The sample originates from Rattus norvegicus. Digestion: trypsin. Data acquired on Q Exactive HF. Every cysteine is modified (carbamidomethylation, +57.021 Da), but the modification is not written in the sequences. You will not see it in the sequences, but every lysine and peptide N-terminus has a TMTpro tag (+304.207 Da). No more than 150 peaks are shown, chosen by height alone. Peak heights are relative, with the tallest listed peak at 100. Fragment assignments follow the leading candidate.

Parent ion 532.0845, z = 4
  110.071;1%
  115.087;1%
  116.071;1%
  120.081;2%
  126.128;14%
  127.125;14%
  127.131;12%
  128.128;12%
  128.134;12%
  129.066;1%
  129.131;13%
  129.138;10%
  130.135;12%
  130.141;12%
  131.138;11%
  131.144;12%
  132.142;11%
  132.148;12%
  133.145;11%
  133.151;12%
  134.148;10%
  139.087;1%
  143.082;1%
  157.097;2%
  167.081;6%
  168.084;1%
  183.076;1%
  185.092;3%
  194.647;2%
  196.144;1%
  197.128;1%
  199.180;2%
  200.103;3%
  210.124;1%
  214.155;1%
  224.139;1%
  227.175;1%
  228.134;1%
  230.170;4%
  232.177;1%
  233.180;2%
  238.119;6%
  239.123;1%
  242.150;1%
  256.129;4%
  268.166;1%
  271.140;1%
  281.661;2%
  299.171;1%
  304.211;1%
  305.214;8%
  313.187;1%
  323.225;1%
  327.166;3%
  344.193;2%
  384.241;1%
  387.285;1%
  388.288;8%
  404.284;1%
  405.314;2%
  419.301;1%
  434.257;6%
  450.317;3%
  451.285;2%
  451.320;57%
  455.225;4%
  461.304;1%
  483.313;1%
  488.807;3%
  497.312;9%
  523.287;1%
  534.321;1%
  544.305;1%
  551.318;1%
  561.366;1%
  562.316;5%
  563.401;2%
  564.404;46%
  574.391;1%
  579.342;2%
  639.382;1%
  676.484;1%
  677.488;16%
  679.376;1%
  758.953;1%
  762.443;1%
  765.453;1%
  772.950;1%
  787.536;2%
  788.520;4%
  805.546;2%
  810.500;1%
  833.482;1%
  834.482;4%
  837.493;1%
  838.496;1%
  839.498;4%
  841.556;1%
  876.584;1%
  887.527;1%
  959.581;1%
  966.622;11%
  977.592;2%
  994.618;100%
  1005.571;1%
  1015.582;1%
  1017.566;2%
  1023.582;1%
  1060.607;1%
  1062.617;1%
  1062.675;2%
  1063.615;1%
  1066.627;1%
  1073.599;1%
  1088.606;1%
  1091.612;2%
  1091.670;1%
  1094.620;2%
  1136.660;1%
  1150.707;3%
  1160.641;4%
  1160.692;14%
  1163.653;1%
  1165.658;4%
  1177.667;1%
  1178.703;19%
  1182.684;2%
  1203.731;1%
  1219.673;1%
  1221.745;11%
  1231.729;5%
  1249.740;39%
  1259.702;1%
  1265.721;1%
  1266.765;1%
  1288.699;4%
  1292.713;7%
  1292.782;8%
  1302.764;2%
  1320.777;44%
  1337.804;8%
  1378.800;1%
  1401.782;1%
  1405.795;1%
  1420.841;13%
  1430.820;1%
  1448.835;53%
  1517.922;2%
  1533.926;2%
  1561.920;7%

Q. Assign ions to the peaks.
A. 451.32 y1 +K; 564.40 y2 +L; 677.49 y3 +L; 805.55 y4 +Q; 876.58 y5 +A; 434.26 b1 +E; 562.32 b2 +Q; 994.62 b3 +K; 1091.67 b4 +P; 1178.70 b5 +S; 1249.74 b6 +A; 1320.78 b7 +A; 1448.84 b8 +Q; 1561.92 b9 +L; 787.54 y4-H2O; 788.52 y4-NH3; 544.31 b2-H2O; 977.59 b3-NH3; 488.81 b3-H2O²⁺; 1160.69 b5-H2O; 1231.73 b6-H2O; 1302.76 b7-H2O; 1430.82 b8-H2O; 772.95 b9-NH3²⁺; 534.32 a2; 966.62 a3; 1150.71 a5; 1221.75 a6; 1292.78 a7; 1420.84 a8; 1533.93 a9; 115.09 internal AA-CO; 143.08 internal AA; 157.10 internal PS-CO; 167.08 internal PS-H2O; 185.09 internal PS; 199.18 internal LL-CO; 200.10 internal AQ; 214.16 internal QL-CO; 227.18 internal LL; 238.12 internal PSA-H2O; 242.15 internal QL; 256.13 internal PSA; 271.14 internal AAQ; 313.19 internal AQL; 327.17 internal PSAA; 455.23 internal PSAAQ; 561.37 internal QK; 305.21 cleaved tag; 126.13 reporter; 127.13 reporter; 127.13 reporter; 128.13 reporter; 128.13 reporter; 129.13 reporter; 129.14 reporter; 130.14 reporter; 130.14 reporter; 131.14 reporter; 131.14 reporter; 132.14 reporter; 132.15 reporter; 133.15 reporter; 133.15 reporter; 134.15 reporter; 168.08 internal PS-H2O isotope; 239.12 internal PSA-H2O isotope

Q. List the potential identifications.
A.
1) EQKPSAAQLLK | 0.99

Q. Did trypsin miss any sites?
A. None were missed.

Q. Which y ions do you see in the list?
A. y1, y2, y3, y4 and y5.

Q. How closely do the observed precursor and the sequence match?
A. Against the calculated m/z of 532.0845, the error is 0.0 ppm.